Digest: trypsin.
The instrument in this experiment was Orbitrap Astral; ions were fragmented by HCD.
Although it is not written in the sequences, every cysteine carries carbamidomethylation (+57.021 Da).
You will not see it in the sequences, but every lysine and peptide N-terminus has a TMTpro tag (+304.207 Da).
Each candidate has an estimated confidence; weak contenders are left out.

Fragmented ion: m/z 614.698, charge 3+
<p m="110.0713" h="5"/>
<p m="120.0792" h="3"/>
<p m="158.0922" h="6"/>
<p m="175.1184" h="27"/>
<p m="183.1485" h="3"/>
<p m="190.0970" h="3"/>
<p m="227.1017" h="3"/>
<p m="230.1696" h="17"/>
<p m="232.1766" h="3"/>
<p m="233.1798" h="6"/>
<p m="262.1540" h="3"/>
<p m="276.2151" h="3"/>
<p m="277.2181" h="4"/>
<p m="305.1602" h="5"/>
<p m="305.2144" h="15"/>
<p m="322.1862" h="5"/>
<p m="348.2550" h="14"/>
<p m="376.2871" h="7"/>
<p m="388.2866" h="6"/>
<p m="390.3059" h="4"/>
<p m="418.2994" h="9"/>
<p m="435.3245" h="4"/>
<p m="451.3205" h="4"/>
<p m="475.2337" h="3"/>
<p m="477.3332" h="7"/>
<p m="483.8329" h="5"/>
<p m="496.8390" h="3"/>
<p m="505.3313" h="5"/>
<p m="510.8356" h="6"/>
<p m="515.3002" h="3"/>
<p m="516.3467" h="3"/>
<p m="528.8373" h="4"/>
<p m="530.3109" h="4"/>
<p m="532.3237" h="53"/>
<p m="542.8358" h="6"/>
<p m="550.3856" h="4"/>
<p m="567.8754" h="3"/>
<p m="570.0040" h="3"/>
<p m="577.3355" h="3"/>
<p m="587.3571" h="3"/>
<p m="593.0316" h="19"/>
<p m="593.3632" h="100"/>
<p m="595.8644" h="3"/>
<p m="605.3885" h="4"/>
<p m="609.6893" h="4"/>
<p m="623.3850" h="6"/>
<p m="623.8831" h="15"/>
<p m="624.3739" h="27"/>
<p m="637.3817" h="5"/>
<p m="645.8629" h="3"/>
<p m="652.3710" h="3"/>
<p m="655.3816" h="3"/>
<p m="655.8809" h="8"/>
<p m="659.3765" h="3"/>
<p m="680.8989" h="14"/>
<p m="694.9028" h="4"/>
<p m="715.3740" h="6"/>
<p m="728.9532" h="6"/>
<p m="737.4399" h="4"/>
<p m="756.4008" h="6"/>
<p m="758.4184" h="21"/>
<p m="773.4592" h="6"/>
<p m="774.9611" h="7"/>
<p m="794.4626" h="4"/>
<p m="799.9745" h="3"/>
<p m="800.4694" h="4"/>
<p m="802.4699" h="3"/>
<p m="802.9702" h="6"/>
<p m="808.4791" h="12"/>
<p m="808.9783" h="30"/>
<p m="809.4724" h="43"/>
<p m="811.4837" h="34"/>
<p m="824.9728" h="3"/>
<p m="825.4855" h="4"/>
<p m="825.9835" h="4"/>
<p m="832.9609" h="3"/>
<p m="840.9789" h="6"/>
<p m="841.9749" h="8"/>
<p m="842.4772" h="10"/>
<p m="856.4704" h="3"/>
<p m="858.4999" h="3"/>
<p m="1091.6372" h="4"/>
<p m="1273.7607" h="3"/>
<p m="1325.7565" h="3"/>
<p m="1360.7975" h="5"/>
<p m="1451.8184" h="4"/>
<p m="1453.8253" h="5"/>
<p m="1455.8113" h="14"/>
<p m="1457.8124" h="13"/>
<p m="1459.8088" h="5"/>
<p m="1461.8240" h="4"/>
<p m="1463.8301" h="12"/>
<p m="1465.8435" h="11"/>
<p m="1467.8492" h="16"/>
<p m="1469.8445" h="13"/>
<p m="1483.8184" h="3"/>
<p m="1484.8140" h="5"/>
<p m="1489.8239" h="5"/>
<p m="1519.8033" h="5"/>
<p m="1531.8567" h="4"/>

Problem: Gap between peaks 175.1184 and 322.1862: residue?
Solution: The spacing of 147.0678 matches phenylalanine (F), whose residue mass is 147.0684.

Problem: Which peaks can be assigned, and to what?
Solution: 175.1184 (y1) | 322.1862 (y2) | 532.3237 (y4) | 758.4184 (y6) | 595.8644 (y7(2+)) | 418.2994 (b1) | 505.3313 (b2) | 652.3710 (b3) | 542.8358 (b4(2+)) | 655.8809 (b6(2+)) | 158.0922 (y1-NH3) | 305.1602 (y2-NH3) | 515.3002 (y4-NH3) | 587.3571 (y7-NH3(2+)) | 1273.7607 (y8-CH4SO) | 1360.7975 (y9-CH4SO) | 825.4855 (b9-H2O(2+)) | 825.9835 (b9-NH3(2+)) | 390.3059 (a1) | 477.3332 (a2) | 624.3739 (a3) | 593.3632 (prec-CH4SO(3+)) | 120.0792 (Imm-F) | 305.2144 (tag ion)

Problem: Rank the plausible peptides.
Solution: LSM[+15.9949]KPEPLFR
How sure: secure, 99%
Other contenders: none